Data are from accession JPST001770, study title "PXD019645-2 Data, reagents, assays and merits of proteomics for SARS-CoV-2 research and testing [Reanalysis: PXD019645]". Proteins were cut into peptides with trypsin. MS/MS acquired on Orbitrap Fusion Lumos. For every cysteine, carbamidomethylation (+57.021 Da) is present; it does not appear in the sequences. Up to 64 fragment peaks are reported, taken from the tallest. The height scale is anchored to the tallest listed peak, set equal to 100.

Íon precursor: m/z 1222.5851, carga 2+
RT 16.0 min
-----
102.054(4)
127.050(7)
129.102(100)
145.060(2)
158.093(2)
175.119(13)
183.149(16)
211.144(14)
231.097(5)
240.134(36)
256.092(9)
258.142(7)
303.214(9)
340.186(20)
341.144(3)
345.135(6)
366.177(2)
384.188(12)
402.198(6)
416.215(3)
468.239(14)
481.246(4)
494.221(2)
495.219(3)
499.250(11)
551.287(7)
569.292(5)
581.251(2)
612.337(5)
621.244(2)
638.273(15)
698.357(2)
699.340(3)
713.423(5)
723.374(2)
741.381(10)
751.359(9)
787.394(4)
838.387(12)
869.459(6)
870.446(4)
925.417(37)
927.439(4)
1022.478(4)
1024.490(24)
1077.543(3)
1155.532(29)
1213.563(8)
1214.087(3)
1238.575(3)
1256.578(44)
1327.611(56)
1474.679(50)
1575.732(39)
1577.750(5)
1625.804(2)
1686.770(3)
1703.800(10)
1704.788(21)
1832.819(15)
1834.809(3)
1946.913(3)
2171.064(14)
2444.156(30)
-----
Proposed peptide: GSEKPLEQTFATMVSSLGSGMMR (near certain)
Calculated mass: 2443.1546 Da; Precursor mass error: +0.4 ppm; Explained intensity: 71%; Backbone bonds with an ion: 19 of 22; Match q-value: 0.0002; Residues whose order the peaks leave open: G1-S2, G20-M22
Ion assignments:
-----
102.054(4) <Imm-E>
127.050(7) <b2-H2O>
129.102(100) <n/a>
145.060(2) <b2>
158.093(2) <y1-NH3>
175.119(13) <y1>
183.149(16) <internal-PL-CO>
211.144(14) <internal-PL>
231.097(5) <n/a>
240.134(36) <internal-EK-H2O>
256.092(9) <b3-H2O>
258.142(7) <internal-EK>
303.214(9) <n/a>
340.186(20) <internal-PLE>
341.144(3) <n/a>
345.135(6) <n/a>
366.177(2) <n/a>
384.188(12) <b4-H2O>
402.198(6) <b4>
416.215(3) <n/a>
468.239(14) <n/a>
481.246(4) <b5-H2O>
494.221(2) <y4>
495.219(3) <n/a>
499.250(11) <b5>
551.287(7) <n/a>
569.292(5) <internal-PLEQT>
581.251(2) <y5>
612.337(5) <b6>
621.244(2) <y6-NH3>
638.273(15) <y6>
698.357(2) <n/a>
699.340(3) <n/a>
713.423(5) <n/a>
723.374(2) <b7-H2O>
741.381(10) <b7>
751.359(9) <y7>
787.394(4) <n/a>
838.387(12) <y8>
869.459(6) <n/a>
870.446(4) <n/a>
925.417(37) <y9>
927.439(4) <n/a>
1022.478(4) <n/a>
1024.490(24) <y10>
1077.543(3) <n/a>
1155.532(29) <y11>
1213.563(8) <n/a>
1214.087(3) <n/a>
1238.575(3) <y12-H2O>
1256.578(44) <y12>
1327.611(56) <y13>
1474.679(50) <y14>
1575.732(39) <y15>
1577.750(5) <n/a>
1625.804(2) <n/a>
1686.770(3) <y16-NH3>
1703.800(10) <y16>
1704.788(21) <n/a>
1832.819(15) <y17>
1834.809(3) <n/a>
1946.913(3) <n/a>
2171.064(14) <y20>
2444.156(30) <p>
-----